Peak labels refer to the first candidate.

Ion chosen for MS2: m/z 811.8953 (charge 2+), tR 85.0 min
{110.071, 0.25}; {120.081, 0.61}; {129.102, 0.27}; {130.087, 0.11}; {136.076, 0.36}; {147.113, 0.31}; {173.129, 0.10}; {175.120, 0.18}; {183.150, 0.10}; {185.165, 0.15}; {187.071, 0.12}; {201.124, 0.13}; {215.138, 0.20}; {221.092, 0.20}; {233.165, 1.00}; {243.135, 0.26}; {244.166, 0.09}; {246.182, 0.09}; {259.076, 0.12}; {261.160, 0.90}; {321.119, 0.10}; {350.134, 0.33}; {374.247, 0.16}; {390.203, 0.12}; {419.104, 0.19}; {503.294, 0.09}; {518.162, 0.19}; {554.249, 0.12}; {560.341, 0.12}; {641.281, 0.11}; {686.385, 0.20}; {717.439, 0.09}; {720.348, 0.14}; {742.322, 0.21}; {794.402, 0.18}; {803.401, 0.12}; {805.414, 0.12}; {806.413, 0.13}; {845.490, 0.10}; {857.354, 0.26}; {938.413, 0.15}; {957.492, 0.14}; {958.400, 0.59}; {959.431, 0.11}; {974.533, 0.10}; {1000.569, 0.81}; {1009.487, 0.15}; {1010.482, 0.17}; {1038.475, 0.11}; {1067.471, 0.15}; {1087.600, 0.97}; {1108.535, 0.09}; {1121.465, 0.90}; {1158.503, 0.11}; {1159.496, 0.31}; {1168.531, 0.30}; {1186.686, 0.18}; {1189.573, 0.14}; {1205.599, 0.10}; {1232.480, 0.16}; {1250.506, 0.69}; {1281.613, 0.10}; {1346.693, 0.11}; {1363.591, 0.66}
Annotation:
  129.102 y1-H2O+
  130.087 y1-NH3+
  147.113 y1+
  187.071 b2+
  246.182 y2+
  419.104 b4-H2O+
  560.341 y5+
  1000.569 y9+
  1087.600 y10+
Shortlist:
1. EGC(mmts)TVSPETISLNVK (0.99)
Modifications: methylthio (MMTS) blocking on C3 | Error: +4.3 ppm | Bonds covered: 6 of 14 | Protein match: Dynamin-like GTPase OPA1, mitochondrial (Opa1, Q2TA68) | Protein positions: 373-387 | Precursor neutral mass: 1621.776 Da | Order not fixed by the main ion series: E1-G2, C3-V5, P7-I10, S11-N13
Looks chimeric with: LFLEYTDTSYEDK, charge 2, m/z 812.37; its peaks: b2+ 261.160, b3+ 374.247, y4+ 554.249, y5+ 641.281, y6+ 742.322, y7+ 857.354, y8+ 958.400, y9+ 1121.465, y10+ 1250.506, y11+ 1363.591

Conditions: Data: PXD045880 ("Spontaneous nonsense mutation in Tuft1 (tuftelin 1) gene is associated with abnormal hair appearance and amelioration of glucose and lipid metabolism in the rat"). In terms of species, the sample is from Rattus norvegicus. The study asks how a spontaneous nonsense mutation in the Tuft1 gene, found in the BXH6 recombinant inbred rat strain, affects glucose and lipid metabolism. Liver proteomes of four wild-type and four Tuft1 mutant BXH6 rats were compared by label-free DDA proteomics. Experimental condition: strain: BXH6 recombinant inbred; material: liver; genotype: Tuft1 nonsense mutant. Digested with trypsin. The peptide ions were fragmented by HCD; the mass spectrometer was Orbitrap Exploris 480.